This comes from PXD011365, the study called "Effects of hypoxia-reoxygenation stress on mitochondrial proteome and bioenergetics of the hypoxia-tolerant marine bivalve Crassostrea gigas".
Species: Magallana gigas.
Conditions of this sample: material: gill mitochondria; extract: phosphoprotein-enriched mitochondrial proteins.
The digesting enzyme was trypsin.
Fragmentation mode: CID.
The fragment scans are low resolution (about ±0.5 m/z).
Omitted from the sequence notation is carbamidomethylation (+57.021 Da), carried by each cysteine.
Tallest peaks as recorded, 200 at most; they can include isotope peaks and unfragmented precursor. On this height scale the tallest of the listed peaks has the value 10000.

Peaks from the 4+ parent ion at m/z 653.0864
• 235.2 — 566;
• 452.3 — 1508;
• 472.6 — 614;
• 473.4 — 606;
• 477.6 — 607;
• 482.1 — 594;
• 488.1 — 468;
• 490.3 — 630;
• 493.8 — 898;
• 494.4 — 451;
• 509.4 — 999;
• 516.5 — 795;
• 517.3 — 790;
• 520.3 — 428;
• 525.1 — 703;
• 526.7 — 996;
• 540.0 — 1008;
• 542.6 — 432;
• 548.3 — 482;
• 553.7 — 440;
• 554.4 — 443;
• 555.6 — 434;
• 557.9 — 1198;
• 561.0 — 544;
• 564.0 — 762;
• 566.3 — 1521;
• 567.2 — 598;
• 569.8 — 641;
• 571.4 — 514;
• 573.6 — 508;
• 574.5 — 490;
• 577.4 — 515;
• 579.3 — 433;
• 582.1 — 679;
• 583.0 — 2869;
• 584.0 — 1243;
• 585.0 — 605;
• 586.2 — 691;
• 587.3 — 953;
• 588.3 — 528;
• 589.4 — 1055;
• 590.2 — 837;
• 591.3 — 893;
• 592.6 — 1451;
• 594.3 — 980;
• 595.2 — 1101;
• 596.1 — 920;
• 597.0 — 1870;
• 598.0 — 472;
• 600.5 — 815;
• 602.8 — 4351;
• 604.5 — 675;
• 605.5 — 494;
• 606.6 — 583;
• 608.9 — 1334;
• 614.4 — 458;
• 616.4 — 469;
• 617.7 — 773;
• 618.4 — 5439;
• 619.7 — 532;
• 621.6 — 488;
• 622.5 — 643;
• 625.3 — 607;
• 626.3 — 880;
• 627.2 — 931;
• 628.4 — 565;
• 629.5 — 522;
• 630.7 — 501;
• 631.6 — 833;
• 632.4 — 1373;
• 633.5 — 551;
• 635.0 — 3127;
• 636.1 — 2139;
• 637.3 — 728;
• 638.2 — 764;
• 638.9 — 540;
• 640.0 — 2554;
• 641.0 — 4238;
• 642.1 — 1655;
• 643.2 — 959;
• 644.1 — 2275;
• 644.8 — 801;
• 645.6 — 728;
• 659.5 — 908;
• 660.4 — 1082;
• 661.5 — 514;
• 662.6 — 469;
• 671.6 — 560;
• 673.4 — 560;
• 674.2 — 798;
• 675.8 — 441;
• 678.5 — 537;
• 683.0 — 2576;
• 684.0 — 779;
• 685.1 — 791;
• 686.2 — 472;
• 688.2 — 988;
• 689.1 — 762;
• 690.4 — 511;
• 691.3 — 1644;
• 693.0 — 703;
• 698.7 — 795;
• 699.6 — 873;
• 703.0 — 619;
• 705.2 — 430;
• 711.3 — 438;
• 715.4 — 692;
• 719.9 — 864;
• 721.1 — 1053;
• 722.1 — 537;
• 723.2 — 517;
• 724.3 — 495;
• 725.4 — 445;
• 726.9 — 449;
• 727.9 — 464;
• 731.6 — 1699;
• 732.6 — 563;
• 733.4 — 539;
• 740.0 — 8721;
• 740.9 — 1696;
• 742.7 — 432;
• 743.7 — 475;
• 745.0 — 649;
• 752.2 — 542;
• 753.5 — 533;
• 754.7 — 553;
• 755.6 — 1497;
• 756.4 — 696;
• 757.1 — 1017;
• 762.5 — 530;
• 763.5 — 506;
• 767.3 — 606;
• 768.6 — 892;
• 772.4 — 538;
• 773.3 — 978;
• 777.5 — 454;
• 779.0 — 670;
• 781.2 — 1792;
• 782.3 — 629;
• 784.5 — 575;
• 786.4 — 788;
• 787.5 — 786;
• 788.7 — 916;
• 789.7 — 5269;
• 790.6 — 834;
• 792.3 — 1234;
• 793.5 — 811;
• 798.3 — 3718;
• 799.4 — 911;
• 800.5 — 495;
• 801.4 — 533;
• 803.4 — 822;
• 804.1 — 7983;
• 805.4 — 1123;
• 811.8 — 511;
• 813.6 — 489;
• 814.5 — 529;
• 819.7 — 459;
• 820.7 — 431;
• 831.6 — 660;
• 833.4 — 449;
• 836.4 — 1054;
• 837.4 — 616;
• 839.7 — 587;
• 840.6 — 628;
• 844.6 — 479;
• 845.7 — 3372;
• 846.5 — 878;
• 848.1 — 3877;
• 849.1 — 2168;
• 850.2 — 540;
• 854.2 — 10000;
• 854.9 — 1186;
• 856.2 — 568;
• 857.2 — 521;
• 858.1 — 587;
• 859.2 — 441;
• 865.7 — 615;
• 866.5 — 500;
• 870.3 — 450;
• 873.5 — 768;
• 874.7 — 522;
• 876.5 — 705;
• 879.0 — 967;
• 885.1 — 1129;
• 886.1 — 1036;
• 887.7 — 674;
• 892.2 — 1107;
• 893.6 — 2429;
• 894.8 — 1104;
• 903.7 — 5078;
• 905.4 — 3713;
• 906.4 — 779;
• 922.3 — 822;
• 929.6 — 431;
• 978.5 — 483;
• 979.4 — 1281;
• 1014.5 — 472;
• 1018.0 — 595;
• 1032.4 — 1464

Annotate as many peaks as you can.
y6 at 721.1; y11^2 at 618.4; y12^2 at 683.0; y13^2 at 740.0; y14^2 at 789.7; y15^2 at 854.2; y16^2 at 903.7; y16^3 at 602.8; b7 at 804.1; b9 at 1032.4; y6+i at 722.1

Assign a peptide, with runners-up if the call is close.
SIEDMDIVEVNEAFAPQYLAVKK [high, 99%]

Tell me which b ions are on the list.
b7 and b9.

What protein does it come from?
3-ketoacyl-CoA thiolase, mitochondrial (CGI_10002160, K1PF60), residues 318 to 340 (not unique: other genes encoding it, 6).

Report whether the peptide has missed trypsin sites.
The missed-cleavage count is 1, with no cut after K22.